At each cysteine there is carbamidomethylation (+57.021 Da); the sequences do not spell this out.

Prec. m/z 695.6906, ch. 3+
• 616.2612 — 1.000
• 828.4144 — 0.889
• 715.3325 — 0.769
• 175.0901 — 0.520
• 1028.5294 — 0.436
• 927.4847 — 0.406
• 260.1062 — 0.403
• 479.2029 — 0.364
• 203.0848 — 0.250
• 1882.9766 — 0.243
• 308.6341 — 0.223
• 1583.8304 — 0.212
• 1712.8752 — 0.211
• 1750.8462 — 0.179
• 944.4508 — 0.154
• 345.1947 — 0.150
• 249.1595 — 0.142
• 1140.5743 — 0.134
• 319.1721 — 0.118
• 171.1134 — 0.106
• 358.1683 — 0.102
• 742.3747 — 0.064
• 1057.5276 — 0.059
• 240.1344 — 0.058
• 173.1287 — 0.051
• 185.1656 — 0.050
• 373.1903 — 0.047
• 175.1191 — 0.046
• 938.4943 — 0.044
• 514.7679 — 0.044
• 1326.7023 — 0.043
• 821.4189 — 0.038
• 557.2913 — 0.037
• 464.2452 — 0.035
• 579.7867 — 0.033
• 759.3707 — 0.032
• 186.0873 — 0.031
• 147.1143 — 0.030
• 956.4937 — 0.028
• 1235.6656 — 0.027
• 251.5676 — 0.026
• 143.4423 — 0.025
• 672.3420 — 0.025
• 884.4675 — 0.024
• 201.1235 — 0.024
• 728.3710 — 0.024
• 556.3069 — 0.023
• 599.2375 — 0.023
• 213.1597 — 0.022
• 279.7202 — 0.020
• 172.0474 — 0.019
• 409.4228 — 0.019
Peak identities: [(616.2612, "y5+"), (828.4144, "y7+"), (715.3325, "y6+"), (175.0901, "a2+"), (1028.5294, "y9+"), (927.4847, "y8+"), (260.1062, "b3+"), (479.2029, "y4+"), (203.0848, "b2+"), (1882.9766, "y17+"), (308.6341, "y5++"), (1583.8304, "y14+"), (1712.8752, "y15+"), (944.4508, "b9+"), (345.1947, "a4+"), (1140.5743, "b11-H2O+"), (319.1721, "y3+"), (171.1134, "internal-GI"), (358.1683, "y6++"), (1057.5276, "b10+"), (173.1287, "internal-TV-CO"), (185.1656, "internal-VL-CO"), (373.1903, "b4+"), (175.1191, "y1+"), (514.7679, "y9++"), (1326.7023, "y12+"), (464.2452, "y8++"), (759.3707, "b7+"), (186.0873, "internal-GQ"), (201.1235, "internal-TV"), (728.3710, "y13++"), (599.2375, "y5-NH3+"), (213.1597, "internal-VL")]
Likeliest peptide: AMGIEKEGQLTVLVHCGSR (secure)
PTMs: only the fixed ones
Chemical formula: C87H149N27O28S2
Calculated mass: 2084.0507 Da
Precursor error: -0.3 ppm
Backbone bonds with an ion: 15 of 18
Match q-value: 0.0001
Source protein: tRNA-splicing ligase RtcB (rtcB, A0A060HJR9)
Position in protein: 229-247
Taxon: Nitrososphaera viennensis
Precursor neutral mass: 2084.050 Da
Order not shown by the fragments: A1-M2, G8-Q9, G17-S18

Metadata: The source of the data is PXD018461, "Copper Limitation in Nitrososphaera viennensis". Origin (species): Nitrososphaera viennensis EN76. Recorded for this sample: strain: EN76; material: cells; treatment: copper limitation (TETA chelator); time: 13 days; extract: TRIzol protein extract. Digestion of the proteins employed trypsin. The instrument used was Q Exactive Plus. The software merged each recognised isotope cluster into one peak at charge 1.